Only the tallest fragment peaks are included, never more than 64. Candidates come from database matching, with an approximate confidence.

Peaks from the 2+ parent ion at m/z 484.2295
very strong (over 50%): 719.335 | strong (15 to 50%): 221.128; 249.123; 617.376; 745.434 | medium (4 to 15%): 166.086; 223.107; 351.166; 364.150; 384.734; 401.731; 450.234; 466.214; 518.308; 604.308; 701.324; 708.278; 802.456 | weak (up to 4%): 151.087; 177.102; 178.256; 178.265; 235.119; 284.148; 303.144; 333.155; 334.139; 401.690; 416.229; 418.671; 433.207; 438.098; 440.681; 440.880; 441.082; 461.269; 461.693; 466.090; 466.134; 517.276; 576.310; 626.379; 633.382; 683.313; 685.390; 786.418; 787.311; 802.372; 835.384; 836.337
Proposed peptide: TFDSTIHF (99%)
Modified residues: none | Monoisotopic mass: 966.4447 Da | Bond coverage: 6 of 7 | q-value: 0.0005 | Precursor neutral mass: 966.444 Da | Stretches of unproven order: T1-F2
Peak assignments: 166.086 (y1) | 221.128 (a2) | 249.123 (b2) | 303.144 (y2) | 351.166 (y6-H2O++) | 364.150 (b3) | 401.690 (b7++) | 416.229 (y3) | 517.276 (y4) | 604.308 (y5) | 701.324 (y6-H2O) | 719.335 (y6) | 802.372 (b7)
Likely also present: HPLGIVQGF [z=2] - 223.107 (y2) | 235.119 (b2) | 450.234 (y4) | 518.308 (b5) | 617.376 (b6) | 745.434 (b7) | 802.456 (b8)

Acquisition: Sample origin: Homo sapiens. Sample conditions: material: brain tumor tissue; clinical group: medulloblastoma; extract: HLA class I immunoprecipitation (W6/32). Undigested sample; no protease applied. Peptides were fragmented with CID and the spectra were recorded on Orbitrap Fusion Lumos.